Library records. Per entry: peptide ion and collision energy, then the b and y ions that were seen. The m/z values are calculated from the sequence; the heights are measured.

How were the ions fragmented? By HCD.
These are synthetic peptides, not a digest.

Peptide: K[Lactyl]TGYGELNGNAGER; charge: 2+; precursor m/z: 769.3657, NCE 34
	[1337.608,42] y13
	[1236.560,100] y12
	[1179.539,26] y11
	[1016.476,92] y10
	[959.454,14] y9
	[830.411,47] y8
	[717.327,43] y7
	[603.284,28] y6
	[546.263,5] y5
	[522.256,4] b4
	[432.220,7] y4
	[361.183,17] y3
	[359.193,31] b3
	[304.162,5] y2
	[302.171,44] b2
	[175.119,48] y1

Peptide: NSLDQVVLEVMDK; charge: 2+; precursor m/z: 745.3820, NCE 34
	[1288.682,17] y11
	[1175.598,70] y10
	[1060.571,18] y9
	[932.512,49] y8
	[833.444,100] y7
	[734.375,55] y6
	[657.320,13] b6
	[621.291,46] y5
	[558.252,11] b5
	[492.249,63] y4
	[430.193,22] b4
	[393.180,63] y3
	[315.166,42] b3
	[262.140,31] y2
	[202.082,54] b2
	[147.113,35] y1

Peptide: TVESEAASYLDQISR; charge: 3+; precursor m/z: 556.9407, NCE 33
	[1252.617,1] y11
	[1123.574,5] y10
	[1052.537,11] y9
	[981.500,27] y8
	[894.468,22] y7
	[775.347,3] b8
	[731.405,57] y6
	[688.315,3] b7
	[618.321,100] y5
	[617.278,7] b6
	[546.241,4] b5
	[503.294,44] y4
	[447.738,1] y7(2+)
	[417.198,3] b4
	[375.235,19] y3
	[366.206,1] y6(2+)
	[330.166,6] b3
	[309.664,1] y5(2+)
	[262.151,21] y2
	[252.150,1] y4(2+)
	[201.123,20] b2
	[175.119,13] y1

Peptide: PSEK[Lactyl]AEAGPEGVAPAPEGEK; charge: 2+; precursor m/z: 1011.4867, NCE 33
	[1508.723,16] y16
	[1437.686,16] y15
	[1308.643,39] y14
	[1237.606,61] y13
	[1180.584,29] y12
	[1068.484,6] b10
	[954.489,23] y10
	[842.389,8] b8
	[798.399,49] y8
	[785.368,12] b7
	[727.362,92] y7
	[714.330,20] b6
	[630.309,8] y6
	[585.288,21] b5
	[559.272,100] y5
	[514.251,35] b4
	[333.177,22] y3
	[314.135,15] b3
	[276.155,8] y2
	[185.092,10] b2
	[147.113,9] y1

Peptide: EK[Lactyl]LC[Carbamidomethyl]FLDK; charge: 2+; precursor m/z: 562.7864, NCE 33
	[522.292,82] y4
	[443.250,10] b3
	[375.224,69] y3
	[341.665,34] y5(2+)
	[330.166,32] b2
	[262.140,100] y2
	[147.113,70] y1

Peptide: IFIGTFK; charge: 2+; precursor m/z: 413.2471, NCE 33
	[712.403,68] y6
	[565.334,100] y5
	[452.250,91] y4
	[395.229,27] y3
	[294.181,82] y2
	[261.160,47] b2
	[147.113,38] y1

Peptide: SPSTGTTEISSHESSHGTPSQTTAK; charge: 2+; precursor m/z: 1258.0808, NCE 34
	[1783.773,19] b18
	[531.241,39] b6
	[430.193,14] b5
	[319.198,100] y3
	[272.124,10] b3
	[218.150,73] y2
	[185.092,11] b2
	[147.113,67] y1

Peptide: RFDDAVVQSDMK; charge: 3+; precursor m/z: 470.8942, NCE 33
	[707.339,14] y6
	[704.336,19] b6
	[608.271,9] y5
	[605.268,37] b5
	[534.231,25] b4
	[480.212,7] y4
	[278.153,17] y2
	[147.113,100] y1

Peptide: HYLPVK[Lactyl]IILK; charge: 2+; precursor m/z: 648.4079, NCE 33
	[1158.750,25] y9
	[1036.619,11] b8
	[995.686,53] y8
	[923.535,30] b7
	[882.602,68] y7
	[810.451,25] b6
	[785.549,3] y6
	[686.481,8] y5
	[610.335,7] b5
	[486.365,10] y4
	[462.271,2] b7(2+)
	[441.805,7] y7(2+)
	[414.214,26] b3
	[405.729,23] b6(2+)
	[373.281,12] y3
	[301.130,100] b2
	[260.197,20] y2
	[147.113,22] y1

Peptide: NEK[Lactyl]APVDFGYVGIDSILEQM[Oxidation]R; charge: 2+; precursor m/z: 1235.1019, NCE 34
	[1954.958,5] y17
	[1890.948,10] b17
	[1758.837,2] y15
	[1643.810,2] y14
	[1496.741,5] y13
	[1439.720,2] y12
	[1276.657,6] y11
	[1177.588,15] y10
	[1120.567,2] y9
	[1007.483,6] y8
	[892.456,12] y7
	[805.424,2] y6
	[692.340,7] y5
	[579.255,5] y4
	[515.246,20] b4
	[450.213,7] y3
	[444.209,100] b3
	[322.154,3] y2
	[244.093,12] b2
	[175.119,17] y1

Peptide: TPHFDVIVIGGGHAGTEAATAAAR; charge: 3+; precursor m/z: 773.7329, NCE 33
	[1509.777,16] y17
	[1410.708,26] y16
	[1297.624,60] y15
	[1240.603,13] y14
	[1183.581,8] y13
	[1061.045,16] y22(2+)
	[992.516,43] y21(2+)
	[989.501,90] y11
	[918.982,32] y20(2+)
	[918.464,100] y10
	[880.442,6] b18(2+)
	[861.468,16] y19(2+)
	[811.934,15] y18(2+)
	[810.414,9] b7
	[760.395,18] y8
	[755.392,35] y17(2+)
	[705.858,34] y16(2+)
	[697.330,5] b6
	[649.316,24] y15(2+)
	[631.352,22] y7
	[563.784,21] y12(2+)
	[560.315,8] y6
	[489.278,9] y5
	[336.167,15] b3
	[317.193,6] y3
	[246.156,4] y2
	[199.108,13] b2
	[175.119,47] y1

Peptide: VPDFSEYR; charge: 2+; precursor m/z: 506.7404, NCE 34
	[913.405,47] y7
	[816.352,100] y6
	[701.325,71] y5
	[554.257,28] y4
	[467.225,7] y3
	[457.206,49] y7(2+)
	[351.166,1] y5(2+)
	[338.182,26] y2
	[312.155,3] b3
	[197.128,5] b2
	[175.119,12] y1

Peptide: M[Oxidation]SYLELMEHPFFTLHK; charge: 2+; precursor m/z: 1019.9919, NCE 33
	[1641.846,14] y13
	[1528.762,26] y12
	[1399.719,32] y11
	[1286.635,50] y10
	[1155.595,27] y9
	[1150.491,10] b9
	[1026.552,29] y8
	[1013.432,7] b8
	[889.493,98] y7
	[821.427,5] y13(2+)
	[792.440,15] y6
	[753.349,14] b6
	[645.372,15] y5
	[640.265,27] b5
	[511.222,20] b4
	[498.303,10] y4
	[398.138,100] b3
	[397.256,15] y3
	[284.172,56] y2
	[235.075,67] b2
	[147.113,16] y1

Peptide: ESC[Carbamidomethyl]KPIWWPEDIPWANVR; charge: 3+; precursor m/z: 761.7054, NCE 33
	[1196.606,39] y10
	[1099.553,10] y9
	[1087.503,8] b8
	[970.510,15] y8
	[901.424,6] b7
	[855.484,13] y7
	[742.399,100] y6
	[715.344,3] b6
	[645.347,14] y5
	[544.255,5] b8(2+)
	[459.267,12] y4
	[428.245,3] y7(2+)
	[371.703,16] y6(2+)
	[175.119,25] y1